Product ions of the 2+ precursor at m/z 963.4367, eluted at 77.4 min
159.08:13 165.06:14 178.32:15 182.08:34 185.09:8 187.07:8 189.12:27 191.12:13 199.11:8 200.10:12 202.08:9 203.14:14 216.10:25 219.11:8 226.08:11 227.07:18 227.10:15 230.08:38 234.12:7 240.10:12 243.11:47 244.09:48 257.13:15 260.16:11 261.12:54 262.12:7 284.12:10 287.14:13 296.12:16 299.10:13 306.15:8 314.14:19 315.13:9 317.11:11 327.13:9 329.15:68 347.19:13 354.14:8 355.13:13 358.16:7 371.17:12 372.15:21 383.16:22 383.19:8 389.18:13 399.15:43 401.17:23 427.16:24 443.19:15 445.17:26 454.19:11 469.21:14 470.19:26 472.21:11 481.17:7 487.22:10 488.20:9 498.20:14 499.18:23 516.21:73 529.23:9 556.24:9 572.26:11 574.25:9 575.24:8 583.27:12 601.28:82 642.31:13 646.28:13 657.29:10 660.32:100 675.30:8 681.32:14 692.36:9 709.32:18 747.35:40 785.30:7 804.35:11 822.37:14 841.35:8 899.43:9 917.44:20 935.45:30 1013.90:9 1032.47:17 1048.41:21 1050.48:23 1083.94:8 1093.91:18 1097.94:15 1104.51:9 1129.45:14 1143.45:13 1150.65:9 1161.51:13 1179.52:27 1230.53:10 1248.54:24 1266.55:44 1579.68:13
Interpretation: ENKDSTFLDESPSESAGL 0.99
PTMs: none | Chemical formula: C80H124N20O35 | Error: +2.6 ppm | Matched intensity: 39% | Backbone bonds with an ion: 12 of 17 | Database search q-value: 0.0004 | Protein: Proton-coupled amino acid transporter 2 (SLC36A2, Q495M3) | Protein positions: 31-48 | Precursor neutral mass: 1924.859 Da | Order taken from the database: E1-N2, K3-D4, P12-E14, G17-L18
Fragment matches: 189.12 y2 +GL; 260.16 y3 +A; 347.19 y4 +S; 660.32 y7 +PSE; 747.35 y8 +S; 1104.51 y11 +LDE; 244.09 b2 +EN; 487.22 b4 +KD; 574.25 b5 +S; 675.30 b6 +T; 822.37 b7 +F; 935.45 b8 +L; 1050.48 b9 +D; 1179.52 b10 +E; 1266.55 b11 +S; 1579.68 b14 +PSE; 642.31 y7-H2O; 226.08 b2-H2O; 227.07 b2-NH3; 469.21 b4-H2O; 470.19 b4-NH3; 556.24 b5-H2O; 657.29 b6-H2O; 804.35 b7-H2O; 917.44 b8-H2O; 1032.47 b9-H2O; 1161.51 b10-H2O; 1248.54 b11-H2O; 216.10 a2; 296.12 internal ESP-H2O; 314.14 internal ESP; 358.16 internal LDE; 401.17 internal ESPS; 472.21 internal PSESA; 529.23 internal PSESAG

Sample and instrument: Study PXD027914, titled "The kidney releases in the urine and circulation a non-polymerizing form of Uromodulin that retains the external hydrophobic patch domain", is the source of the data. Sample species: Homo sapiens. Experimental condition: method: Orbitrap Fusion Lumos, chymotrypsin digest, EThcD. Digestion enzyme: chymotrypsin. MS/MS fragmentation: HCD.